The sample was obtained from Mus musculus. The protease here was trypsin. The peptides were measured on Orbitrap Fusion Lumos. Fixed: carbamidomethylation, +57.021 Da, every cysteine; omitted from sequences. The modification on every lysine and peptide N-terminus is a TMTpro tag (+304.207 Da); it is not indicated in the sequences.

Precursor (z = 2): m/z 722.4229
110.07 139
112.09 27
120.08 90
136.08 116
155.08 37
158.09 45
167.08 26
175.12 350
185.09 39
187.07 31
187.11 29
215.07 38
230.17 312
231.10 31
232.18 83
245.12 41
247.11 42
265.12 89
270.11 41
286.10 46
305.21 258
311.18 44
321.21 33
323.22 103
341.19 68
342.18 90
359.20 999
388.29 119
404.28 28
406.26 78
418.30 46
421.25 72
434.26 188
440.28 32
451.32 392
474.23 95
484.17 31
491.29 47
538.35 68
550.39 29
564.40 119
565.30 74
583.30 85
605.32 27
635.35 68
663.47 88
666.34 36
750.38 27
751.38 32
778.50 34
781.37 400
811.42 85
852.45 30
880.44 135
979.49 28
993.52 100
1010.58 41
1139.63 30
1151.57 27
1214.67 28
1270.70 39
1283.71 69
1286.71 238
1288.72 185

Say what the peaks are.
451.32 y1 +K
564.40 y2 +L
663.47 y3 +V
778.50 y4 +D
1010.58 y6 +MT
434.26 b1 +E
565.30 b2 +M
666.34 b3 +T
781.37 b4 +D
880.44 b5 +V
993.52 b6 +L
406.26 a1
305.21 intact tag

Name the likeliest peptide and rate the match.
EMTDVLK
Chance of being right: 0.99

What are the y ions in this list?
y1, y2, y3, y4 and y6.